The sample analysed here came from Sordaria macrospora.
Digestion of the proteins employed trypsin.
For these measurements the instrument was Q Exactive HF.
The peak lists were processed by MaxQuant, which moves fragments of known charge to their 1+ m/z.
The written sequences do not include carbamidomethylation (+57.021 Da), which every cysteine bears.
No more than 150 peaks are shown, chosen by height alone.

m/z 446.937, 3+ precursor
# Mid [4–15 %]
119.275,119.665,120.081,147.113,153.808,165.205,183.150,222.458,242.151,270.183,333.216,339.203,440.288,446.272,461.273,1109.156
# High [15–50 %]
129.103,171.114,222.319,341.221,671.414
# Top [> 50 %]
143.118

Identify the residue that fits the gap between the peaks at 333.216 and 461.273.
Difference 128.057, in line with glutamine (Q) (residue mass 128.059).

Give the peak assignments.
129.10 (y1-H2O), 143.12 (a2), 147.11 (y1), 171.11 (b2), 242.15 (b3), 270.18 (VAV internal), 333.22 (y3), 339.20 (PIQ internal), 341.22 (b4), 440.29 (b5), 461.27 (y4), 671.41 (y6)

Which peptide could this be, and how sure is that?
AVAVVIDPIQSVK
Match confidence: 99%

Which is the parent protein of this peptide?
MPN domain-containing protein (SMACR_01502, A0A8S8ZL55), residues 141 to 153.